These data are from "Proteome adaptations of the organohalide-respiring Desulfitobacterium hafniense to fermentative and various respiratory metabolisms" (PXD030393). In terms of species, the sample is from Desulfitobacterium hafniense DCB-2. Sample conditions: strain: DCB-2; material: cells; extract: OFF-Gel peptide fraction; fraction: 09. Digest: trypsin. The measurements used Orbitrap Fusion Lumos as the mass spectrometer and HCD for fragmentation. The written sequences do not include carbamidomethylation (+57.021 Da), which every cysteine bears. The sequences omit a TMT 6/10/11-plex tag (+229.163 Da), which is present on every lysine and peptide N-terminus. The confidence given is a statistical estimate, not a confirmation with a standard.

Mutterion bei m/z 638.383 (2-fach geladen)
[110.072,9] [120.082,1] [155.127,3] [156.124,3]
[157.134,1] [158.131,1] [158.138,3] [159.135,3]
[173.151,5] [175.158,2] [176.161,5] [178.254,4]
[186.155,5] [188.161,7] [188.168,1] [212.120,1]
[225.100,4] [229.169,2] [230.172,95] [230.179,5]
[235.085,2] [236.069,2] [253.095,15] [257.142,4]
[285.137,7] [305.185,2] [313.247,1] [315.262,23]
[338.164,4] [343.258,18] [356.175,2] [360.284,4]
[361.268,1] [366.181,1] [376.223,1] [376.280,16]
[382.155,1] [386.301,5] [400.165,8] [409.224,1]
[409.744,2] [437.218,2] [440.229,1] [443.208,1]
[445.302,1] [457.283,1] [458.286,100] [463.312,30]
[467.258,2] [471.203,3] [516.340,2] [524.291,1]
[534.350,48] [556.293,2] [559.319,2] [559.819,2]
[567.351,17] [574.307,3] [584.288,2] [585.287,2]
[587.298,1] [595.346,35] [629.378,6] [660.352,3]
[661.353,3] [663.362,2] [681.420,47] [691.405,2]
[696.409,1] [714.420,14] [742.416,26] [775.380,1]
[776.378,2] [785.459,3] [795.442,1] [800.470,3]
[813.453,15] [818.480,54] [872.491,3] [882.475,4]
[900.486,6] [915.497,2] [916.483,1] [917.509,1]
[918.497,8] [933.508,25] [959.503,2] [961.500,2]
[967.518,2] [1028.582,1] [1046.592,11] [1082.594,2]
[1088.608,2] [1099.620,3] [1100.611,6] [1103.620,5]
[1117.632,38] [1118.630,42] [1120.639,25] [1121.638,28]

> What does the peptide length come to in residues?
A total of 7 residues.

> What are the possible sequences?
1) IDHFASK (confidence 0.99)

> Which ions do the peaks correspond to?
110.072: imm(H)
120.082: imm(F)
225.100: DH-CO internal
230.172: intact tag
253.095: DH internal
257.142: HF-CO internal
285.137: HF internal
315.262: a1
343.258: b1
356.175: HFA internal
376.280: y1
400.165: DHF internal
409.744: y5²⁺
443.208: HFAS internal
445.302: y2-H2O
458.286: b2
463.312: y2
467.258: y6²⁺
471.203: DHFA internal
516.340: y3-H2O
534.350: y3
567.351: a3
595.346: b3
629.378: prec-H2O²⁺
681.420: y4
714.420: a4
742.416: b4
785.459: a5
795.442: b5-H2O
800.470: y5-H2O
813.453: b5
818.480: y5
872.491: a6
882.475: b6-H2O
900.486: b6
915.497: y6-H2O
916.483: y6-NH3
933.508: y6

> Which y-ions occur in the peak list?
y1, y2, y3, y4, y5 and y6.

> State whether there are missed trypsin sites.
Count: 0.

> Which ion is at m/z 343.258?
mz=343.258; ion=b1; description=the first residue (I), charge 1+